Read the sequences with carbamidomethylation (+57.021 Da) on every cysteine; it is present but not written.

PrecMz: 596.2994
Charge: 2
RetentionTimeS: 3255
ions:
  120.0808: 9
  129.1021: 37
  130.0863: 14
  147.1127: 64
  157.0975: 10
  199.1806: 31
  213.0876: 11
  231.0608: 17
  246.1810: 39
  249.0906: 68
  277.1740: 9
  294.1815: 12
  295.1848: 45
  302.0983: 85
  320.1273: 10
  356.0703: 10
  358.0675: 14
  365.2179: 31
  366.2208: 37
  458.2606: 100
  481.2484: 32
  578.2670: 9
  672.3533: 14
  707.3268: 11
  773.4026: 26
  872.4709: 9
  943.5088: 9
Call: M[+15.9949]TAVTVDPDVK
Confidence: 99%
Mods: oxidation on M1
Monoisotopic mass: 1190.5853 Da
Precursor mass error: -0.9 ppm
Explained intensity: 53%
Cleavages seen: 7 of 10
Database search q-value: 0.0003
Order not fixed by the main ion series: M1-T2, V6-D7, P8-D9
Peaks accounted for: 129.1021 -> y1-18, 130.0863 -> y1-17, 147.1127 -> y1, 213.0876 -> int(DP), 246.1810 -> y2, 249.0906 -> b2, 320.1273 -> b3, 458.2606 -> y4, 672.3533 -> y6, 773.4026 -> y7, 872.4709 -> y8, 943.5088 -> y9

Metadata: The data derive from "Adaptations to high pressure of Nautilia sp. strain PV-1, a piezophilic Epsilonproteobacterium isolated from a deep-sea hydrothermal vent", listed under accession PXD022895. Species: Nautilia sp. PV-1. Experimental condition: strain: PV-1; material: cells; genome: NZ_CP026530. Digestion of the proteins employed trypsin. Spectra were acquired on Q Exactive HF.